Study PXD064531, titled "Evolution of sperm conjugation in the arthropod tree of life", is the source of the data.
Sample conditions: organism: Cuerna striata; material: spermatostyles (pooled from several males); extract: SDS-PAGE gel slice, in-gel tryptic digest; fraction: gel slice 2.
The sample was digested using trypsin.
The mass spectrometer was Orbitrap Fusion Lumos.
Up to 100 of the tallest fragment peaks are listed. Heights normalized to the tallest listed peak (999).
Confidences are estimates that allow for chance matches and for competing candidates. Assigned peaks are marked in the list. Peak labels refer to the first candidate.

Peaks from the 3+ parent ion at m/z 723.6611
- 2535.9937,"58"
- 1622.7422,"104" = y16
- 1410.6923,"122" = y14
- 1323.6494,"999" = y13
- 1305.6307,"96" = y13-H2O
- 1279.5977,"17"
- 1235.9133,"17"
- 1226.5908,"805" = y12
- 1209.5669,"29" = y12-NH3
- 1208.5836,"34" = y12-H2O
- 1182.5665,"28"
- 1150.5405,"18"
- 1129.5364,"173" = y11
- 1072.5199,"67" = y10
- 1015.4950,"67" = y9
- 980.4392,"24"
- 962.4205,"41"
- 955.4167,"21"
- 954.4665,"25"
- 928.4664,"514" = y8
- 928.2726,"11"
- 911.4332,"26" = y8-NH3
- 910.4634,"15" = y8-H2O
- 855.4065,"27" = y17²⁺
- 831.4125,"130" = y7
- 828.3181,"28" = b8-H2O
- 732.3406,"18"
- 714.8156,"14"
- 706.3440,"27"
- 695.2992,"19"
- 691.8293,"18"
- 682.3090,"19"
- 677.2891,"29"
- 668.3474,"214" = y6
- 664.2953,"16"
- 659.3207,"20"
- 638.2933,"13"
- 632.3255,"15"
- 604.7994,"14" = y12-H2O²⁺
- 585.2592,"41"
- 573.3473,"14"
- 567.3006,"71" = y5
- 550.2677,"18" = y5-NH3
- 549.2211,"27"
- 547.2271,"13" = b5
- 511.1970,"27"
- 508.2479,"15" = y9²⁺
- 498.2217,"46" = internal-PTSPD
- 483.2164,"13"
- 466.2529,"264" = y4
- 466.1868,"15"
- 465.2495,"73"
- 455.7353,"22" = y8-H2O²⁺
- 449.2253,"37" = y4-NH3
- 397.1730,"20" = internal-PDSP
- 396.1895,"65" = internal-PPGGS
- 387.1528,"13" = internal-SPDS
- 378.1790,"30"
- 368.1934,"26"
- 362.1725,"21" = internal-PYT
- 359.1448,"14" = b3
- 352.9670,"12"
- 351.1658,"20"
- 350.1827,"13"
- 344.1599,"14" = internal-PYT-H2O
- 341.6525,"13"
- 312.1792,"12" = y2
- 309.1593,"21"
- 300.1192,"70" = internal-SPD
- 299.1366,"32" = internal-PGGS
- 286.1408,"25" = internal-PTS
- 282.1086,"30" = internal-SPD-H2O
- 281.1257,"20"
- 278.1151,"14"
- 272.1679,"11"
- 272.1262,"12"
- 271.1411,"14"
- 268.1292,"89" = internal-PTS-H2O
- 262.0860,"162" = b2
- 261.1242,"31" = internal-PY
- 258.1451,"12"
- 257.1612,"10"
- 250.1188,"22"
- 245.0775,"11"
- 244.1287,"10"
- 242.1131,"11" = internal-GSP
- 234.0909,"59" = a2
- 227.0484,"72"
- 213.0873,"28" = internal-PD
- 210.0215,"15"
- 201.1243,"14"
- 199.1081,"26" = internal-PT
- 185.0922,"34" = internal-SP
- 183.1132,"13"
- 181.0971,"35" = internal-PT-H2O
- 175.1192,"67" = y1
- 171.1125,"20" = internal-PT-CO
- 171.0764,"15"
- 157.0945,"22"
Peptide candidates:
1. TC(cam)PTSPDSPPGGSPYTTPGHR	99%
Mass error: +1.0 ppm | Matched intensity: 81% | Bond coverage: 17 of 20 | Protein match: Uncharacterized protein (g.26822, A0A1B6FZ66) | Protein positions: 67-87 | Residues whose order the peaks leave open: T1-C2, P6-D7, P18-G19